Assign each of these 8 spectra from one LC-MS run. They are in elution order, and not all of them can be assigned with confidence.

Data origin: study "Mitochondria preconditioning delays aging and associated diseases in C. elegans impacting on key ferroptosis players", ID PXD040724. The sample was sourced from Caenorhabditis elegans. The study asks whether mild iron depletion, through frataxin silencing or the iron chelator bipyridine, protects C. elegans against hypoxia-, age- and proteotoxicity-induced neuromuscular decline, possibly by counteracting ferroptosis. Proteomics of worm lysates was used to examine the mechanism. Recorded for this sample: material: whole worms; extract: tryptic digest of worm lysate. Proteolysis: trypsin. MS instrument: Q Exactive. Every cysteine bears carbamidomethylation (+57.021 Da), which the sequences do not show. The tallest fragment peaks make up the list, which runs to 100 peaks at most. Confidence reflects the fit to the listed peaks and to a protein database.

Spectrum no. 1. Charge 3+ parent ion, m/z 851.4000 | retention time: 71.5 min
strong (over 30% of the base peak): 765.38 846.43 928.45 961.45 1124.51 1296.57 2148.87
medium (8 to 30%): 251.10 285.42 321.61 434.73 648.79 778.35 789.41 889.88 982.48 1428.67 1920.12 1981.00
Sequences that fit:
#1 KSPSHLDYPVSESYDGPLESTSR selected as M+1 [90%]
Formula: C110H167N29O41 | Protein: 63 kDa sperm flagellar membrane protein (CELE_ZC247.1, G5EBP5) | Stretches of unproven order: K1-D7, P9-S13, P17-R23
Ion assignments: 251.10 int SY; 765.38 b7; 789.41 y7; 846.43 y8; 928.45 b8; 961.45 y9; 1124.51 y10

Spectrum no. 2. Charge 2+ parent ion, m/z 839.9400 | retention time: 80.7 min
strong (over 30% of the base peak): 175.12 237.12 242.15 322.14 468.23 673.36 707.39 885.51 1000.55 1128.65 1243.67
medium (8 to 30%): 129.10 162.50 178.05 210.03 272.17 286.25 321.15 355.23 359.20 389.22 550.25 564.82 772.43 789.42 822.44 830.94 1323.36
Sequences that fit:
#1 TYGLDKDLVTNVSPR selected as M+1 [99%]
Formula: C73H120N20O25 | Protein: Dihydropyrimidine dehydrogenase [NADP(+)] (dpyd-1, Q18164) | Stretches of unproven order: T1-Y2, T10-V12
Ion assignments: 175.12 y1; 237.12 a2; 272.17 y2; 322.14 b3; 359.20 y3; 550.25 b5; 564.82 y10++; 673.36 y6; 707.39 y13++; 772.43 y7; 830.94 parent-NH3++; 885.51 y8; 1000.55 y9; 1128.65 y10; 1243.67 y11

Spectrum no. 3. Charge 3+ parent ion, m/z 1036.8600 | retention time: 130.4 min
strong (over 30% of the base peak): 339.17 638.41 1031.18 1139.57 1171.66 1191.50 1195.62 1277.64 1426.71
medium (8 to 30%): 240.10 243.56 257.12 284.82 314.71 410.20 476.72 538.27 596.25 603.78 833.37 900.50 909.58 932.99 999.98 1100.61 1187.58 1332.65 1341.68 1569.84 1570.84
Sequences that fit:
#1 QQVAQYLSDEYN(deam)VNVNAASLFDVHVKR [35%]
#2 QQVAQYLSDEYNVN(deam)VNAASLFDVHVKR [25%]
#3 QQVAQYLSDEYNVNVN(deam)AASLFDVHVKR [15%]
#4 QQVAQYLSDEYNVNVNAASLFDVHVKR selected as M+1 [10%]
Either deamidation, or the instrument picked a heavier isotope.
Protein: Alpha-1,4 glucan phosphorylase (pygl-1, Q9N5U1)
Ion assignments, assuming the first: 240.10 b2-NH3; 257.12 b2; 339.17 b3-NH3; 410.20 b4-NH3; 538.27 b5-NH3; 638.41 y5; 900.50 y7; 1031.18 parent-NH3+++; 1100.61 y9; 1139.57 y20++; 1171.66 y10; 1187.58 y21-NH3++; 1277.64 y22++; 1332.65 y23-H2O++; 1341.68 y23++; 1426.71 y25++; 1569.84 y14; 1570.84 y14 isotope

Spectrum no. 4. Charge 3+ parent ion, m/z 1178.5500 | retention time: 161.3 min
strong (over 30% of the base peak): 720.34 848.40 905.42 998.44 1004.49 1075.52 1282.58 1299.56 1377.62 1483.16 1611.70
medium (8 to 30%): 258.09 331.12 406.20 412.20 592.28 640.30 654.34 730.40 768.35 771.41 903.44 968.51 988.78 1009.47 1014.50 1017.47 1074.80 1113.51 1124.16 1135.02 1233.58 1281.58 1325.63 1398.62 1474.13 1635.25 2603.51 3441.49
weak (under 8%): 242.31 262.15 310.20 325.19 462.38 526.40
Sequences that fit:
#1 GAPWQLDLGSSEQFPDMGPAAGSSAAVGGAGAWGSSR selected as M+1 [80%]
#2 GAPWQ(deam)LDLGSSEQFPDMGPAAGSSAAVGGAGAWGSSR [10%]
Either deamidation, or the instrument picked a heavier isotope.
Protein: K Homology domain-containing protein (vgln-1, Q17832)
Ion assignments, assuming the first: 262.15 y2; 406.20 y4; 412.20 b4; 592.28 y5; 720.34 y7; 848.40 y9; 905.42 y10; 1004.49 y11; 1075.52 y12; 1233.58 y14

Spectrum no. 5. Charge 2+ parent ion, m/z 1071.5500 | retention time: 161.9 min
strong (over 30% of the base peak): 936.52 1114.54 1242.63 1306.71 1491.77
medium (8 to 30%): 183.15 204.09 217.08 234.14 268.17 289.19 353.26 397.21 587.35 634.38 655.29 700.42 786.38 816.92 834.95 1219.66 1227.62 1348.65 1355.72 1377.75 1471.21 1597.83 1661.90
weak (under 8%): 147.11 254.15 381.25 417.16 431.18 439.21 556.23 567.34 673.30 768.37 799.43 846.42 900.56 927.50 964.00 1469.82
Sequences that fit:
#1 SEVDLELIKAEFQELYSK selected as M+1 [99%]
Formula: C97H153N21O33 | Protein: Annexin (nex-1, G5EEA8) | Stretches of unproven order: S1-E2, V3-D4, A10-E11, F12-L15
Ion assignments: 147.11 y1; 217.08 b2; 234.14 y2; 397.21 y3; 431.18 b4; 655.29 b6-H2O; 673.30 b6; 768.37 b7-H2O; 786.38 b7; 799.43 y13++; 1114.54 y9; 1227.62 b11; 1242.63 y10; 1355.72 y11; 1597.83 y13

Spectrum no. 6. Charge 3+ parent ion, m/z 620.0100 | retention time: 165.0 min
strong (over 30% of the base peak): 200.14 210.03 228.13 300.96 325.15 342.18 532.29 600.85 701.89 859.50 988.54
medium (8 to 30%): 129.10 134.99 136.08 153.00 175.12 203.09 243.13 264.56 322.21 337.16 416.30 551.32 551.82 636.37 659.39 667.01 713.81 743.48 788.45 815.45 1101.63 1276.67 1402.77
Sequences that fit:
#1 LNNIMAVIESIQDKIR selected as M+1 [99%]
Formula: C80H141N23O25S | Protein: K Homology domain-containing protein (nova-1, A0A4V0ILI5) | Stretches of unproven order: L1-N2, S10-I11, Q12-D13, K14-I15
Ion assignments: 175.12 y1; 200.14 a2; 203.09 int MA; 228.13 b2; 243.13 int IE; 325.15 b3-NH3; 342.18 b3; 416.30 y3; 551.32 y9++; 551.82 y9++ isotope; 600.85 y10++; 636.37 y11++; 659.39 y5; 701.89 y12++; 815.45 y14++; 859.50 y7; 988.54 y8; 1101.63 y9; 1402.77 y12

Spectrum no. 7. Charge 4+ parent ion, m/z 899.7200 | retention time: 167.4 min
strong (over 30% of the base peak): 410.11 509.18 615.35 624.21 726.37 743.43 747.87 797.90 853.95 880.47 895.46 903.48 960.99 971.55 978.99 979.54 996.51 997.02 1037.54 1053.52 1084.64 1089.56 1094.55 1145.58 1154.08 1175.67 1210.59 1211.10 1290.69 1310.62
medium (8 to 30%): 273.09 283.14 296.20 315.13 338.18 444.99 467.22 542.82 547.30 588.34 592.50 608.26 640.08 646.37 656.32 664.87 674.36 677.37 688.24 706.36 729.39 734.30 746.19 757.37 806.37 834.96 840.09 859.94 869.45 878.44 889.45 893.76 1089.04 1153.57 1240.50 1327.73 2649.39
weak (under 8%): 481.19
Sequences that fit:
#1 FRPSTVEVNPTHEVLVDANAENPVVSFVEALSK selected as M+1 [85%]
Formula: C160H252N42O52 | Protein: Ubiquitin carboxyl-terminal hydrolase 47 (CELE_T05H10.1, Q22240) | Stretches of unproven order: F1-E13, V14-L15, P23-V24, S26-F27, E29-K33
Ion assignments: 296.20 int PVV; 315.13 int NAE; 467.22 int THEV; 547.30 y5; 588.34 y11++; 646.37 y6; 674.36 b12-H2O++; 726.37 b20+++; 747.87 b13++; 853.95 b15++; 880.47 y8; 895.46 y17++; 903.48 b16++; 960.99 b17++; 979.54 y9; 996.51 b18++; 997.02 b18++ isotope; 1053.52 b19++; 1089.04 b20++; 1153.57 b21++; 1154.08 b21++ isotope; 1175.67 y11; 1210.59 b22++; 1211.10 b22++ isotope

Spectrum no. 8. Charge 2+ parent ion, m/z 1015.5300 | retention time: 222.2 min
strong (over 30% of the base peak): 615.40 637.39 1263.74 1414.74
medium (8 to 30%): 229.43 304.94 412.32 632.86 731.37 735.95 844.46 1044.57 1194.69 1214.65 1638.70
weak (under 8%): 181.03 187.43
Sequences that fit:
#1 TLDDGIAEAVISIMWAAPR selected as M+1 [90%]
Formula: C90H145N23O28S | Protein: IST1 homolog (istr-1, G5ECX8) | Stretches of unproven order: T1-I6, A7-E8, A9-V10, I11-S12, M14-R19
Ion assignments: 731.37 y6; 844.46 y7; 1044.57 y9; 1214.65 y11; 1414.74 y13